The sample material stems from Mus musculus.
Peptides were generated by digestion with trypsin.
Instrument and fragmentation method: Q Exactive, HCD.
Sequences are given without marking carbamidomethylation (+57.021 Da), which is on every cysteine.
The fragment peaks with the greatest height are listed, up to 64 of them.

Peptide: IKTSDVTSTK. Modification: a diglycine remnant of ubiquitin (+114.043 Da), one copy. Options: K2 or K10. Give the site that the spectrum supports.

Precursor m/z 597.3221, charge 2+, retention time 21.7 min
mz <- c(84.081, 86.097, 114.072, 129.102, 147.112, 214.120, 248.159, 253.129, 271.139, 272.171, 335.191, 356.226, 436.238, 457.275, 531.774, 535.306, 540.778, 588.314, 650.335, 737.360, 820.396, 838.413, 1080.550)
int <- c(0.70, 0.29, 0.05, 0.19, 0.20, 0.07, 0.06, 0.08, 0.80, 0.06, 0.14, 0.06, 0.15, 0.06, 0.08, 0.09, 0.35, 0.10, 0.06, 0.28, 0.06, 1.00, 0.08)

Compatible with y(1) at 147.112, y(7) at 737.360 and y(8) at 838.413: K2. Not compatible: K10. With the modification at K2, the peptide reads IK(+114.04)TSDVTSTK.

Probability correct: 99%
Peak annotations: 84.081 is imm. K-NH3, 86.097 is imm. L/I, 129.102 is y(1)-H2O, 147.112 is y(1), 248.159 is y(2), 335.191 is y(3), 356.226 is b(2), 436.238 is y(4), 457.275 is b(3), 531.774 is y(9)-H2O^2+, 535.306 is y(5), 540.778 is y(9)^2+, 588.314 is prec-H2O^2+, 650.335 is y(6), 737.360 is y(7), 820.396 is y(8)-H2O, 838.413 is y(8), 1080.550 is y(9)